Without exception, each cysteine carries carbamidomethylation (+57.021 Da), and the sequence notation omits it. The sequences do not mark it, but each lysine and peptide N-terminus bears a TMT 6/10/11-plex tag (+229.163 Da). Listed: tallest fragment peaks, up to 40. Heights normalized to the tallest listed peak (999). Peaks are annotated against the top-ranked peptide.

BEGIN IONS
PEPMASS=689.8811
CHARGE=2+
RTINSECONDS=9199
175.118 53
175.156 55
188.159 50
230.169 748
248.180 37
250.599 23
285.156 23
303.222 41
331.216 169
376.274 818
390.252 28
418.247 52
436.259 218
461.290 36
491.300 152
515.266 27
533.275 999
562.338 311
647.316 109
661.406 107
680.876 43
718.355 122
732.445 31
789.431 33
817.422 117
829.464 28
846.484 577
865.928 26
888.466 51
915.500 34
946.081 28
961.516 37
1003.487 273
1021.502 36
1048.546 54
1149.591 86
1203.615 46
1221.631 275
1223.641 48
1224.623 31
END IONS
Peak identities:
| m/z | ion |
|---|---|
| 376.274 | y1 |
| 491.300 | y2 |
| 562.338 | y3 |
| 661.406 | y4 |
| 732.445 | y5 |
| 846.484 | y6 |
| 961.516 | y7 |
| 1048.546 | y8 |
| 331.216 | b1 |
| 418.247 | b2 |
| 533.275 | b3 |
| 647.316 | b4 |
| 718.355 | b5 |
| 817.422 | b6 |
| 888.466 | b7 |
| 1003.487 | b8 |
| 829.464 | y6-NH3 |
| 515.266 | b3-H2O |
| 303.222 | a1 |
| 390.252 | a2 |
| 789.431 | a6 |
| 680.876 | precursor-H2O^2 |
| 285.156 | internal NAV |
| 230.169 | whole tag |
Sequences that fit:
1. TSDNAVADK 99%
Formula: C52[13C]8H101N13[15N]2O21
Theoretical neutral mass: 1377.7506 Da
Share of listed intensity explained: 82%
Taxon: Chlamydomonas reinhardtii
Neutral mass: 1377.748 Da
Stretches of unproven order: none

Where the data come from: This one is from Chlamydomonas reinhardtii. Sample details: method: TMT 6-plex, Q Exactive Plus. Digestion protease: trypsin. Dissociation method: HCD.